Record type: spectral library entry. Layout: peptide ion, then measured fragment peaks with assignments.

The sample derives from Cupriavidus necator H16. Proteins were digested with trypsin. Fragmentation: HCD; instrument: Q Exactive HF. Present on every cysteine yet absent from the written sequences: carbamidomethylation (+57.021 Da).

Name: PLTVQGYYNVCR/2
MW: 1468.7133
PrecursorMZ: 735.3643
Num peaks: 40
110.072 8
120.081 6
129.102 8
136.076 11 Imm-Y
143.118 6
173.129 23 internal-TV-CO
175.119 20 y1
183.149 91 a2
201.124 14 internal-TV
209.382 8
211.144 64 b2
215.139 11 internal-LT
228.135 10 internal-VQ
268.166 9
285.102 6
294.181 30 b3-H2O
312.192 64 b3
335.150 11 y2
365.255 9
383.266 11 a4
393.250 21 b4-H2O
411.260 12 b4
521.234 8
539.318 8 b5
548.260 10 y4
702.855 8
711.324 20 y5
726.360 16 parent-H2O(2+)
818.438 7
834.375 8
845.487 7
874.388 15 y6
931.409 100 y7
1042.443 17 y8-NH3
1059.468 98 y8
1098.627 7
1158.537 46 y9
1242.560 7 y10-NH3
1259.584 75 y10
1372.667 12 y11
Match confidence: almost certain

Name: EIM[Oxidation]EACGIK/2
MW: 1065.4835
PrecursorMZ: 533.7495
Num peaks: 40
84.081 16 Imm-K-NH3
86.097 64 Imm-L/I
91.058 6
101.072 7
106.905 6
110.072 31
129.102 19 y1-H2O
133.086 6
136.076 9
147.113 28 y1
149.045 23
167.056 29
185.165 15
197.129 24
211.281 33
211.296 14
211.305 11
211.314 9
215.140 32 a2
221.085 49
225.043 58
239.095 100
295.104 18
299.062 41
313.114 7
317.218 8 y3
369.122 8
372.160 23 b3-H2O
380.687 22 y7-CH4SO(2+)
394.674 7
412.685 15 y7(2+)
477.251 6 y4
483.743 8
492.746 17
501.204 6 b4-H2O
548.287 24 y5
677.329 34 y6
760.367 7 y7-CH4SO
824.366 21 y7
853.392 7
Match confidence: almost certain

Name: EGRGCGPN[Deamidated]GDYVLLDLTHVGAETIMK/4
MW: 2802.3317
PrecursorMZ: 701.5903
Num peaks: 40
199.181 15
235.144 13
262.119 37
278.153 33 y2
342.202 18 internal-LLD
385.135 18 internal-PN[Deamidated]GD
493.259 14 y9(2+)
501.191 28 b10(2+)
542.214 19 b5-H2O
560.223 23 b5
568.725 19
582.723 26 b11(2+)
599.236 47 b6-H2O
600.325 13 y11(2+)
617.246 61 b6
657.840 35 y12(2+)
699.855 19
714.382 74 y13(2+)
729.426 13
749.387 64 y7
770.924 100 y14(2+)
792.466 12
820.458 36 y15(2+)
829.326 16 b8
848.455 33 y8
857.485 35
864.433 16
864.936 19
901.992 13 y16(2+)
945.480 23
983.364 40 b10-H2O
985.512 38 y9
988.522 13
1001.375 55 b10
1045.531 13 y19(2+)
1086.561 25 y10
1146.425 22 b11-H2O
1164.437 32 b11
1263.504 15 b12
1314.673 21 y12
Match confidence: almost certain